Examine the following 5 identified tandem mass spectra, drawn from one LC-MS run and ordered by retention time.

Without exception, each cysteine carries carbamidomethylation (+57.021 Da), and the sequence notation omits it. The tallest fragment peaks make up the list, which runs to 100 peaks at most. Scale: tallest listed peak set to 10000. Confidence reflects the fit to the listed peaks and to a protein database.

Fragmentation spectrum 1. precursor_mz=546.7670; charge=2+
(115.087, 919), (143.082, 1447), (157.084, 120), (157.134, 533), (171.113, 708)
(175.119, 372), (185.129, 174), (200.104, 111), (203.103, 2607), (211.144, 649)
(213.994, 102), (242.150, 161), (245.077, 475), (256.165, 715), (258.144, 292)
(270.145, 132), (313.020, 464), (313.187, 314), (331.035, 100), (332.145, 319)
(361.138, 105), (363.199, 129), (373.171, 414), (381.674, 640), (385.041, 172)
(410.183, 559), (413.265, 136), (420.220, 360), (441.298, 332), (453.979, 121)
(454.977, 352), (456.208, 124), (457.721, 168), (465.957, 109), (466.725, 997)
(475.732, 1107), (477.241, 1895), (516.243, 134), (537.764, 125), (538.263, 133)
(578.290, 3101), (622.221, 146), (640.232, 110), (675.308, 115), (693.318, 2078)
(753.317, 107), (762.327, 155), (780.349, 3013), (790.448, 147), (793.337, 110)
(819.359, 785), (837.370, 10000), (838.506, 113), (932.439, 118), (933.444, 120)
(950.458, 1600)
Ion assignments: 115.087 a2; 143.082 b2; 157.134 internal AL-CO; 171.113 internal LG; 175.119 y1; 185.129 internal AL; 242.150 internal ALG; 256.165 b3; 258.144 internal LGS; 313.187 b4; 361.138 internal GSDT; 363.199 y3; 373.171 internal LGSD; 381.674 y8-H2O 2+; 410.183 y9-H2O 2+; 420.220 y4; 466.725 y10-H2O 2+; 475.732 y10 2+; 477.241 y5; 537.764 parent-H2O 2+; 538.263 parent-H2O 2+ 13C; 578.290 y6; 675.308 y7-H2O; 693.318 y7; 780.349 y8; 819.359 y9-H2O; 837.370 y9; 932.439 y10-H2O; 933.444 y10-H2O 13C; 950.458 y10
Rank 1: AALGSDTGGSTR (confident)
Mods: none
Explained intensity: 81%
Bonds covered: 9 of 11
Taxon: Homo sapiens
Observed mass: 1091.519 Da
Stretches of unproven order: S10-T11

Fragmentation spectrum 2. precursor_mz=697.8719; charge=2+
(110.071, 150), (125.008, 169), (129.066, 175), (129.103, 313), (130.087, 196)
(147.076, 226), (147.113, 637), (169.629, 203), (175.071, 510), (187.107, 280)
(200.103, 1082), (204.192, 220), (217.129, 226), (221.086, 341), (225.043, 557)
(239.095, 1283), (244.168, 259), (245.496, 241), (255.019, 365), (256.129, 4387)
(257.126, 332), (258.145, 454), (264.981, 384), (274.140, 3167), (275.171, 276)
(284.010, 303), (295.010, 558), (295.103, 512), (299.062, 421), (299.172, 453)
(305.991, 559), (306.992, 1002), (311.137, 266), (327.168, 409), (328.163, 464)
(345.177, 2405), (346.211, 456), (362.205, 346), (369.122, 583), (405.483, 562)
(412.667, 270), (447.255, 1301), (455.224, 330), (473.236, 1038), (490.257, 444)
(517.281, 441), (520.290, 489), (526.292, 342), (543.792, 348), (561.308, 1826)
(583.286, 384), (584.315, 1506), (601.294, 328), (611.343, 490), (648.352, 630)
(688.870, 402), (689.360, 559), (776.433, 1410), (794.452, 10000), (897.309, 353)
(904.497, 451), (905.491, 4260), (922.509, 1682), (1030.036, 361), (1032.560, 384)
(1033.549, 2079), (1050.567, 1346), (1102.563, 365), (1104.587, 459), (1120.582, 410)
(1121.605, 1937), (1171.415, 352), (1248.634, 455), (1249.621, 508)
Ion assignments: 110.071 imm H; 129.103 y1-H2O; 130.087 y1-NH3; 147.076 a2; 147.113 y1; 175.071 b2; 187.107 internal SV; 200.103 internal AQ; 256.129 b3-H2O; 257.126 internal QQ; 258.145 y2-NH3; 274.140 b3; 275.171 y2; 299.172 internal VAQ; 327.168 b4-H2O; 328.163 internal AQQ; 345.177 b4; 346.211 y3; 447.255 y4; 455.224 b5-H2O; 473.236 b5; 520.290 internal PLHTA; 561.308 y10 2+; 583.286 b6-H2O; 584.315 y5; 601.294 b6; 688.870 parent-H2O 2+; 689.360 parent-NH3 2+; 776.433 y7-H2O; 794.452 y7; 904.497 y8-H2O; 905.491 y8-NH3; 922.509 y8; 1032.560 y9-H2O; 1033.549 y9-NH3; 1050.567 y9; 1102.563 b11-H2O; 1104.587 y10-NH3; 1120.582 b11; 1121.605 y10; 1248.634 b12
Rank 1: SSVAQQPLHTAQK (confident)
Mods: none
Explained intensity: 78%
Bonds covered: 10 of 12
Taxon: Homo sapiens
Observed mass: 1393.729 Da
Stretches of unproven order: P7-L8

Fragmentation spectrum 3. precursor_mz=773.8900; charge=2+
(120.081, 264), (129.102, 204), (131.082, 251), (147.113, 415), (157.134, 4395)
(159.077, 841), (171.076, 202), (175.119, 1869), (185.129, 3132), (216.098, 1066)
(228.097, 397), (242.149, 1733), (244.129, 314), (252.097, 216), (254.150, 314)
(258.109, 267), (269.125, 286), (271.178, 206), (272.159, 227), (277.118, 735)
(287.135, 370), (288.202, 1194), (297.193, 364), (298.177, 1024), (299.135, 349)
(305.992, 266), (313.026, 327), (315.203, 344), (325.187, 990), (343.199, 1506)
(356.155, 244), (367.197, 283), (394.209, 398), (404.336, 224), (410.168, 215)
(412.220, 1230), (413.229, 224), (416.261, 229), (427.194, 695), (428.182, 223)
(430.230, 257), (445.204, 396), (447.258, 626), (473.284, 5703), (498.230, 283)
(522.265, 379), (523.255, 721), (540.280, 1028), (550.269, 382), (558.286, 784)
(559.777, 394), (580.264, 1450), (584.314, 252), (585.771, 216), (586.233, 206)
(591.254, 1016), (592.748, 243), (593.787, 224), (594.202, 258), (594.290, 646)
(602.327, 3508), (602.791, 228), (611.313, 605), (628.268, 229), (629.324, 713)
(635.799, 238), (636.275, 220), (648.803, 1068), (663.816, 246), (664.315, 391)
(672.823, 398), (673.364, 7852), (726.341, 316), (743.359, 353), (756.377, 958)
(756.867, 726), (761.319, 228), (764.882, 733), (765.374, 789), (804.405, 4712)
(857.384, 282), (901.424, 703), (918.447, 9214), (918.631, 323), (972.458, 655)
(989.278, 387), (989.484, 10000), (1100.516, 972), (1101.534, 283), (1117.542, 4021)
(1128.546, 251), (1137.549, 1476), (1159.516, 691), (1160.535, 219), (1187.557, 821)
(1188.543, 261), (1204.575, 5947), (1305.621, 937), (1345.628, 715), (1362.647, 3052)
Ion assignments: 131.082 internal GT-CO; 157.134 a2; 159.077 internal GT; 175.119 y1; 185.129 b2; 216.098 internal SQ; 242.149 b3; 254.150 internal LGT-H2O; 258.109 internal AEG; 269.125 internal SQA-H2O; 271.178 y2-NH3; 272.159 internal LGT; 287.135 internal SQA; 288.202 y2; 315.203 a4; 325.187 b4-H2O; 343.199 b4; 412.220 b5-H2O; 416.261 y3; 430.230 b5; 473.284 y4; 540.280 b6-H2O; 550.269 y10-H2O 2+; 558.286 b6; 584.314 y5-H2O; 593.787 y11-H2O 2+; 602.327 y5; 602.791 y11 2+; 611.313 b7-H2O; 629.324 b7; 672.823 y13-H2O 2+; 673.364 y6; 726.341 b8-NH3; 764.882 parent-H2O 2+; 765.374 parent-NH3 2+; 804.405 y7; 857.384 b9-NH3; 901.424 y8-NH3; 918.447 y8; 972.458 y9-NH3; 989.484 y9; 1100.516 y10-NH3; 1117.542 y10; 1187.557 y11-NH3; 1204.575 y11; 1305.621 y12; 1345.628 y13-NH3; 1362.647 y13
Rank 1: ALGTSQANMAEGQLR (probable)
Mods: none
Explained intensity: 79%
Bonds covered: 13 of 14
Taxon: Homo sapiens
Observed mass: 1545.765 Da
Stretches of unproven order: A1-L2

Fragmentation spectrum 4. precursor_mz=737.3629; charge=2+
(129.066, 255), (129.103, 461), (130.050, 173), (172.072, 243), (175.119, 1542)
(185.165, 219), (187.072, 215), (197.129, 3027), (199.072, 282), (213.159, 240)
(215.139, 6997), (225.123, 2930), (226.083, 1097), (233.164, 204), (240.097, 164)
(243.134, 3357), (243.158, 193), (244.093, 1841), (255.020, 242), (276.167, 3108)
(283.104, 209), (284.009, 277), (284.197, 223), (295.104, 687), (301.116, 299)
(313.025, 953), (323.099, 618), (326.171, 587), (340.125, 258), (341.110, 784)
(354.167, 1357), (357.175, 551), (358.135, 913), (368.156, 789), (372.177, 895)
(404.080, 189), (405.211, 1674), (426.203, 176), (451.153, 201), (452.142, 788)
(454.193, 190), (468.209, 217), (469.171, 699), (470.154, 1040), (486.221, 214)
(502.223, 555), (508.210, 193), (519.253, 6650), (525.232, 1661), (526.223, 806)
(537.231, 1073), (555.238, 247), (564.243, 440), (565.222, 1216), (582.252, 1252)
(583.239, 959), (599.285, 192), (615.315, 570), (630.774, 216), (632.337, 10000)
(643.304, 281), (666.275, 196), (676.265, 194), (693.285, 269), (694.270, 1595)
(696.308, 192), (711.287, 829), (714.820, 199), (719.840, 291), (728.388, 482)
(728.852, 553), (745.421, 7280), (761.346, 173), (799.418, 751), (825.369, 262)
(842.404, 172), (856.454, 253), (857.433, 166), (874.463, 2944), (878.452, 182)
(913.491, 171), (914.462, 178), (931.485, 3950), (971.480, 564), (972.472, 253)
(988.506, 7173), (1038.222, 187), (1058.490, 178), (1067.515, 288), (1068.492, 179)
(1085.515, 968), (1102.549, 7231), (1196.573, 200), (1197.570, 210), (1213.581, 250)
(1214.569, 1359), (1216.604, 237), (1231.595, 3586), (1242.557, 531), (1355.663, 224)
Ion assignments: 172.072 internal NG; 175.119 y1; 187.072 internal GE; 215.139 a2; 225.123 b2-H2O; 226.083 internal EN-H2O; 243.134 b2; 244.093 internal EN; 276.167 y2; 283.104 internal ENG-H2O; 301.116 internal ENG; 354.167 b3-H2O; 357.175 internal LEN; 358.135 internal ENGG; 372.177 b3; 405.211 y3; 468.209 b4-H2O; 486.221 b4; 502.223 y4-NH3; 519.253 y4; 525.232 b5-H2O; 582.252 b6-H2O; 583.239 b6-NH3; 615.315 y5-NH3; 632.337 y5; 728.388 y6-NH3; 728.852 parent-NH3 2+; 745.421 y6; 825.369 b8-NH3; 856.454 y7-H2O; 857.433 y7-NH3; 874.463 y7; 914.462 y8-NH3; 931.485 y8; 971.480 y9-NH3; 988.506 y9; 1085.515 y10-NH3; 1102.549 y10; 1213.581 y11-H2O; 1214.569 y11-NH3; 1231.595 y11
Rank 1: ELENGGEILNETR (confident)
Mods: none
Explained intensity: 77%
Bonds covered: 11 of 12
Taxon: Homo sapiens
Observed mass: 1472.711 Da
Stretches of unproven order: E1-L2

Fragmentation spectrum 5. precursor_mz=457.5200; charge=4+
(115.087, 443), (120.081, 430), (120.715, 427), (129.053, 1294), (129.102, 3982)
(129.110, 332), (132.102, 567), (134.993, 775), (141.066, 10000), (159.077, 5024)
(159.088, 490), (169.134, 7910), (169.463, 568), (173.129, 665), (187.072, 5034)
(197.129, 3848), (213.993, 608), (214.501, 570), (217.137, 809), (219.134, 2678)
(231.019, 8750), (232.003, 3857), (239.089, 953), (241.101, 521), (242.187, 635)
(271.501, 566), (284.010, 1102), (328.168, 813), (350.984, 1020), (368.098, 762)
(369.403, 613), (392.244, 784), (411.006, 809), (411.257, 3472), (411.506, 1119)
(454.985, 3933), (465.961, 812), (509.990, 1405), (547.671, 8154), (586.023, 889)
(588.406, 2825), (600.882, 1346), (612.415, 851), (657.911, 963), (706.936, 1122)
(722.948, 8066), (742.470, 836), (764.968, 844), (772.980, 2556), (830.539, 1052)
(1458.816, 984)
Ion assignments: 132.102 y1; 159.077 a2; 187.072 b2; 219.134 y2; 328.168 internal PVM; 411.006 y14 4+; 547.671 y14 3+; 586.023 y15 3+; 588.406 y5; 600.882 y10 2+; 722.948 y12 2+; 830.539 y7
Rank 1: ADPVMIKEILEKKLSL (confident)
Mods: none
Explained intensity: 34%
Bonds covered: 8 of 15
Taxon: Homo sapiens
Observed mass: 1826.051 Da
Stretches of unproven order: P3-V4, M5-I6, K7-I9, L10-E11, K12-L14

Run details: Source organism: Homo sapiens. Method used for fragmentation: HCD.